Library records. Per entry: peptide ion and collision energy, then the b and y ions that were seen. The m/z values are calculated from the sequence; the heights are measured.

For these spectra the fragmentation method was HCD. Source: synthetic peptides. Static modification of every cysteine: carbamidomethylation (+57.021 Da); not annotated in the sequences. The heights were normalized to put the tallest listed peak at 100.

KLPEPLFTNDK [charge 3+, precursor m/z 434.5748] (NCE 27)
[147.113, 4] y1
[234.644, 3] b4 2+
[239.119, 2] y4 2+
[242.186, 5] b2
[262.140, 8] y2
[283.171, 7] b5 2+
[312.653, 7] y5 2+
[339.239, 5] b3
[376.183, 16] y3
[417.721, 8] y7 2+
[468.282, 80] b4
[477.230, 45] y4
[565.334, 34] b5
[624.299, 100] y5
[678.419, 16] b6
[737.383, 12] y6
[825.487, 1] b7
[834.436, 5] y7

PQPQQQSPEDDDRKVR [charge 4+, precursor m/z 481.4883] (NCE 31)
[175.119, 7] y1
[226.119, 27] b2
[279.695, 3] y4 2+
[337.209, 14] y5 2+
[377.191, 17] y9 3+
[394.722, 7] y6 2+
[406.202, 5] y10 3+
[451.230, 14] b4
[452.236, 7] y7 2+
[516.757, 6] y8 2+
[558.383, 4] y4
[565.283, 100] y9 2+
[566.612, 5] y14 3+
[579.289, 6] b5
[608.799, 46] y10 2+
[609.298, 27] y15 3+
[672.829, 10] y11 2+
[707.347, 4] b6
[794.379, 5] b7

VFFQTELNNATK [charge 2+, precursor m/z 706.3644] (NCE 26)
[147.113, 5] y1
[247.144, 81] b2
[248.160, 7] y2
[319.198, 6] y3
[394.213, 16] b3
[395.209, 3] y7 2+
[433.241, 8] y4
[445.733, 1] y8 2+
[509.762, 8] y9 2+
[522.271, 7] b4
[547.283, 22] y5
[583.296, 36] y10 2+
[623.319, 5] b5
[656.830, 9] y11 2+
[660.367, 28] y6
[752.361, 3] b6
[789.410, 34] y7
[865.445, 2] b7
[890.458, 100] y8
[979.488, 1] b8
[1018.516, 41] y9
[1093.531, 1] b9
[1164.568, 2] b10
[1165.585, 58] y10
[1265.616, 1] b11
[1312.653, 4] y11

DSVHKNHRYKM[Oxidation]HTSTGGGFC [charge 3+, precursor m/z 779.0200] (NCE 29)
[179.048, 100] y1
[326.117, 17] y2
[439.194, 6] b4
[497.181, 5] y5
[598.229, 5] y6
[775.376, 9] b12 2+
[825.900, 5] b13 2+
[884.886, 8] y15 2+
[919.939, 10] b15 2+
[948.450, 9] b16 2+
[948.933, 21] y16 2+
[976.961, 14] b17 2+
[1005.472, 37] b18 2+
[1017.463, 11] y17 2+
[1079.006, 47] b19 2+

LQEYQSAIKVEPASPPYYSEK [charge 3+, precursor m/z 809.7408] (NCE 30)
[147.113, 8] y1
[242.150, 100] b2
[276.155, 4] y2
[363.187, 17] y3
[371.193, 42] b3
[393.687, 3] y6 2+
[442.213, 28] y7 2+
[521.248, 4] y9 2+
[526.251, 11] y4
[534.256, 7] b4
[569.774, 18] y10 2+
[580.819, 3] b10 2+
[662.314, 4] b5
[689.314, 6] y5
[747.877, 12] y13 2+
[749.346, 3] b6
[786.367, 26] y6
[804.419, 6] y14 2+
[820.384, 8] b7
[883.420, 98] y7
[933.468, 9] b8
[947.483, 9] y17 2+
[970.452, 32] y8
[1029.015, 17] y18 2+
[1041.489, 10] y9
[1093.536, 38] y19 2+
[1138.542, 80] y10
[1160.631, 6] b10
[1267.584, 20] y11
[1289.674, 12] b11
[1366.652, 14] y12
[1494.747, 11] y13
[1607.832, 3] y14

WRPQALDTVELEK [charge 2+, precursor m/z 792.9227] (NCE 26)
[147.113, 45] y1
[276.155, 35] y2
[343.188, 35] b2
[389.239, 38] y3
[484.751, 9] b8 2+
[518.282, 16] y4
[534.285, 9] b9 2+
[568.299, 5] b4
[573.306, 100] y10 2+
[598.807, 51] b10 2+
[621.832, 9] y11 2+
[655.349, 25] b11 2+
[718.398, 44] y6
[719.870, 17] b12 2+
[752.420, 7] b6
[867.447, 42] b7
[946.509, 9] y8
[968.495, 11] b8
[1067.563, 29] b9
[1196.606, 76] b10
[1242.658, 57] y11
[1309.690, 39] b11
[1438.733, 74] b12

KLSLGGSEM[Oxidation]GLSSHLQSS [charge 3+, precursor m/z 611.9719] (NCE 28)
[106.050, 38] y1
[193.082, 73] y2
[242.186, 13] b2
[321.140, 6] y3
[329.218, 6] b3
[386.714, 3] b8 2+
[442.302, 12] b4
[460.231, 19] b9 2+
[488.742, 15] b10 2+
[545.284, 8] b11 2+
[556.345, 8] b6
[571.283, 15] y5
[588.800, 8] b12 2+
[643.377, 13] b7
[658.315, 15] y6
[700.846, 22] b14 2+
[745.348, 76] y7
[757.388, 40] b15 2+
[772.420, 55] b8
[796.865, 5] y16 2+
[821.417, 100] b16 2+
[858.432, 9] y8
[864.933, 24] b17 2+
[915.453, 34] y9
[919.455, 11] b9
[976.477, 47] b10
[1062.488, 5] y10

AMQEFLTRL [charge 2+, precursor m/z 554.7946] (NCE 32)
[132.102, 34] y1
[203.085, 19] b2
[288.203, 13] y2
[331.143, 7] b3
[389.251, 48] y3
[502.335, 36] y4
[607.254, 8] b5
[649.403, 79] y5
[778.446, 100] y6
[906.504, 95] y7

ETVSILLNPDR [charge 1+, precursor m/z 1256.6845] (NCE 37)
[175.119, 100] y1
[231.098, 10] b2
[330.166, 13] b3
[387.199, 21] y3
[417.198, 13] b4
[501.242, 9] y4
[530.282, 11] b5